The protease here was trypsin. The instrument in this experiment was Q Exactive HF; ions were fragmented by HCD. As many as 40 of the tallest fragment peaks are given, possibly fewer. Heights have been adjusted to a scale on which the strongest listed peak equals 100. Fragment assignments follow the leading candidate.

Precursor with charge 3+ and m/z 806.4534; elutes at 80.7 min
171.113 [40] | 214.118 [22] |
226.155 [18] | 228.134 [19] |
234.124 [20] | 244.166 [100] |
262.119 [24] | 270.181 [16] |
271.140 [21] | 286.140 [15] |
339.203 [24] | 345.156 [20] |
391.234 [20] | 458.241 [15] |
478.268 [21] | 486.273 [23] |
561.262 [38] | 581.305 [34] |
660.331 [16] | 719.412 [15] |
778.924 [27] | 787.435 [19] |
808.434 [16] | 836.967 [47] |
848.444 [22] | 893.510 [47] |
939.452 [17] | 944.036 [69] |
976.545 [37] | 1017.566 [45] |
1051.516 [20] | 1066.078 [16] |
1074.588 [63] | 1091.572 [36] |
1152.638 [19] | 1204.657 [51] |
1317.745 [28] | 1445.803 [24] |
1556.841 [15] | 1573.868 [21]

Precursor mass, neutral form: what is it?
The calculation (m/z − 1.00728) × 3 returns 2416.338 Da.

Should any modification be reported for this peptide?
No modifications to list.

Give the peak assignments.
{"244.166": "y2 +PK", "391.234": "y3 +F", "478.268": "y4 +S", "719.412": "y6 +LQ", "848.444": "y7 +E", "976.545": "y8 +K", "1091.572": "y9 +D", "1204.657": "y10 +L", "1317.745": "y11 +I", "1445.803": "y12 +Q", "1573.868": "y13 +Q", "787.435": "y13 2+", "836.967": "y14 2+ +V", "893.510": "y15 2+ +L", "944.036": "y16 2+ +T", "1017.566": "y17 2+ +F", "1074.588": "y18 2+ +N", "1152.638": "y20 2+ +GV", "171.113": "b2 +LG", "270.181": "b3 +V", "226.155": "y2-H2O", "1556.841": "y13-NH3", "778.924": "y13-NH3 2+", "1066.078": "y18-NH3 2+", "214.118": "VN internal", "228.134": "VQ internal", "234.124": "NF-CO internal", "262.119": "NF internal", "271.140": "GVN internal"}

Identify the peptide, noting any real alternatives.
LGVNFTLVQQILDKELQSFPK
Conf.: very high

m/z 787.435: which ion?
The ion y13 2+ accounts for m/z 787.435: the last 13 residues (QQILDKELQSFPK), charge 2+.

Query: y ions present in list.
y2, y3, y4, y6, y7, y8, y9, y10, y11, y12, y13, y14, y15, y16, y17, y18 and y20.

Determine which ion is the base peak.
What appears at m/z 244.166 is y2, namely the last 2 residues (PK), charge 1+.